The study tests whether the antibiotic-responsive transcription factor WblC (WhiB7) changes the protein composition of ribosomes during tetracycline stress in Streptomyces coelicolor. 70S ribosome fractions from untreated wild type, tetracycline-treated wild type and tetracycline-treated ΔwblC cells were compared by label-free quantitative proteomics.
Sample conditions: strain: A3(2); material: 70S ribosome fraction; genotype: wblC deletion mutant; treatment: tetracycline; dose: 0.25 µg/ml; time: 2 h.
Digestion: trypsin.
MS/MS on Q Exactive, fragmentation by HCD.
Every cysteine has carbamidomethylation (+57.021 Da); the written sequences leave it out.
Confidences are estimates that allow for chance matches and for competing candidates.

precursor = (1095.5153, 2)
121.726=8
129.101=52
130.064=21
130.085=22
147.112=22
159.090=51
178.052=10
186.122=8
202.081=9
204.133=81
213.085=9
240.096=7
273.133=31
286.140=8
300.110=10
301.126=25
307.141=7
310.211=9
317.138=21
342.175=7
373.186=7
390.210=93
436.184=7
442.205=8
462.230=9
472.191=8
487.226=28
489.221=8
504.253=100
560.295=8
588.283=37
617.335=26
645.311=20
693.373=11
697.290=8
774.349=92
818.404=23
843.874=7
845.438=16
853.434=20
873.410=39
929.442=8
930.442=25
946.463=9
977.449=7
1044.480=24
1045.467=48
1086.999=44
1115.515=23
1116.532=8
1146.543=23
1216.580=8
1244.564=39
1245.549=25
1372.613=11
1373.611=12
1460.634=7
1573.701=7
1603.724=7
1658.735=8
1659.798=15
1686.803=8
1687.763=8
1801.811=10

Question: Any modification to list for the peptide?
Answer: No, none to report.

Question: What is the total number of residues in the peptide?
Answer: Its length is 20 residues.

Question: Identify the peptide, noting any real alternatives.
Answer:
  CRATVGEVGNAEQSNINWGK	very high

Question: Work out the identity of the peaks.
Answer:
y1-H2O+ 129.101
y1-NH3+ 130.085
y1+ 147.112
immonium W 159.090
y2-H2O+ 186.122
int SN 202.081
y2+ 204.133
int NW-CO 273.133
int VGE 286.140
b2-NH3+ 300.110
int NW 301.126
b2+ 317.138
int NIN 342.175
y3-NH3+ 373.186
y3+ 390.210
b4-NH3+ 472.191
y4-NH3+ 487.226
b4+ 489.221
y4+ 504.253
a5+ 560.295
b5+ 588.283
y5+ 617.335
b6+ 645.311
b7+ 774.349
y7+ 818.404
b16++ 843.874
b8+ 873.410
y8-NH3+ 929.442
b9+ 930.442
y8+ 946.463
b10+ 1044.480
p-NH3++ 1086.999
b11+ 1115.515
y10+ 1146.543
b12+ 1244.564
b13+ 1372.613
b13+ M+1 1373.611
b15+ 1573.701
b16+ 1686.803